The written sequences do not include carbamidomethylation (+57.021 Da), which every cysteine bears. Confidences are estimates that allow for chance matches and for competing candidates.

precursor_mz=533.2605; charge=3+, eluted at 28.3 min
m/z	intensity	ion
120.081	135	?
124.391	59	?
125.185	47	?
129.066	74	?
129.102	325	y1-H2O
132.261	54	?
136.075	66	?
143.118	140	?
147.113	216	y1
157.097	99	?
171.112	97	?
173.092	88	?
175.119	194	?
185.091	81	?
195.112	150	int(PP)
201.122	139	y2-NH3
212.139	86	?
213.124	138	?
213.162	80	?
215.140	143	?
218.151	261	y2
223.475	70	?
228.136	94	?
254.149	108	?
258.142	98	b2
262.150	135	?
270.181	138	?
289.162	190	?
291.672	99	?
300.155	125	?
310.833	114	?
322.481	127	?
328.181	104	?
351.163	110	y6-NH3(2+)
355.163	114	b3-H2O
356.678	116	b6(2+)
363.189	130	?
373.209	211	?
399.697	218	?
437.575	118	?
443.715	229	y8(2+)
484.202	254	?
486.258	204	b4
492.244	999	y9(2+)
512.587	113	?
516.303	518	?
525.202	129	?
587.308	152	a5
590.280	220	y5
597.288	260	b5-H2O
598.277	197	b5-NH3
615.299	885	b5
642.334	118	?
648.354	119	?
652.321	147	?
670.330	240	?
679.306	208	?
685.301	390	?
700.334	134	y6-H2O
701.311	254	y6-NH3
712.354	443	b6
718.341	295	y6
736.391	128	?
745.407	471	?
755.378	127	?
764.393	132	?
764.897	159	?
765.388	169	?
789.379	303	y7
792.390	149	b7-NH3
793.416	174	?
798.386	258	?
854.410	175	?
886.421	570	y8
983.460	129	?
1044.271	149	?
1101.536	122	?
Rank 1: KEDLEPPAQDQEAK
ID confidence: 99%
Formula: C67H108N18O27; Precursor mass error: -2.2 ppm; Intensity explained: 46%; Bonds covered: 9 of 13; Protein: Gamma-synuclein (Sncg, Q9Z0F7); Residues: 97-110; Organism: Mus musculus; Neutral mass: 1596.760 Da
Likely interfering peptide: AGGGRPSSPSPSVVSEK [z=3] - 129.066 -> b2; 363.189 -> y3; 648.354 -> y6; 670.330 -> b8; 745.407 -> y7; 854.410 -> b10

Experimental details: Organism of origin: Mus musculus. The sample: material: retina; genotype: wild type; health: healthy; time: postnatal day 38; setting: dark rearing to postnatal day 28, then cyclic light rearing for 9 days; sex: male. The sample was digested using trypsin. Data were collected with HCD fragmentation on Q Exactive.